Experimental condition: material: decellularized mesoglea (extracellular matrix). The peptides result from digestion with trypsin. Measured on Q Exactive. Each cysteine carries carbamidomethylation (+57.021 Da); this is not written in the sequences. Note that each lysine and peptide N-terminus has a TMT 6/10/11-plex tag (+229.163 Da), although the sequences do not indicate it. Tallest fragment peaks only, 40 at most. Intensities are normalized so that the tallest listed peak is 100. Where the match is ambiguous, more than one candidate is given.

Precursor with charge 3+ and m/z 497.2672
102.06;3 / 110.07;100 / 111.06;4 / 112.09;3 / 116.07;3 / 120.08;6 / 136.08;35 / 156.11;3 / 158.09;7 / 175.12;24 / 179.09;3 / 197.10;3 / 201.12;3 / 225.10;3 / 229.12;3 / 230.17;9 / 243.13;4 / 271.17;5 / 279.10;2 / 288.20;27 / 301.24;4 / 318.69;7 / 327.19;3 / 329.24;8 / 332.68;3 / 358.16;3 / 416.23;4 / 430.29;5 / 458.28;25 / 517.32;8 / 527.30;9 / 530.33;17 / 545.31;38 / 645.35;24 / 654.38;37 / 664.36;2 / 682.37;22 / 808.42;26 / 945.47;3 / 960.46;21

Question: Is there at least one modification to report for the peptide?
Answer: Modifications to report: none.

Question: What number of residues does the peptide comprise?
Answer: The peptide has 10 residues.

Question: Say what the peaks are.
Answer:
| m/z | ion |
|---|---|
| 110.07 | immonium H |
| 545.31 | b3+ |
| 654.38 | a4+ |
| 136.08 | immonium Y |
| 288.20 | y2+ |
| 808.42 | y6+ |
| 458.28 | b2+ |
| 645.35 | y5+ |
| 175.12 | y1+ |
| 682.37 | b4+ |
| 960.46 | b6+ |
| 530.33 | y4+ |
| 230.17 | tag ion |
| 527.30 | b3-H2O+ |
| 517.32 | a3+ |
| 329.24 | b1+ |
| 158.09 | y1-NH3+ |
| 271.17 | y2-NH3+ |
| 430.29 | a2+ |
| 301.24 | a1+ |
| 243.13 | LE internal |
| 112.09 | immonium R-NH3 |
| 358.16 | DLE internal |
| 197.10 | SH-CO internal |
| 102.06 | immonium E |
| 225.10 | SH internal |
| 945.47 | y7+ |
| 201.12 | DL-CO internal |
| 332.68 | b4-H2O++ |
| 229.12 | DL internal |
| 279.10 | YD internal |
| 664.36 | b4-H2O+ |

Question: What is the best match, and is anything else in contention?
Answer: VESHYDLELR (99%)

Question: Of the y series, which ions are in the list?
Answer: y1, y2, y4, y5, y6 and y7.

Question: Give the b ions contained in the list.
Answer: b1, b2, b3, b4 and b6.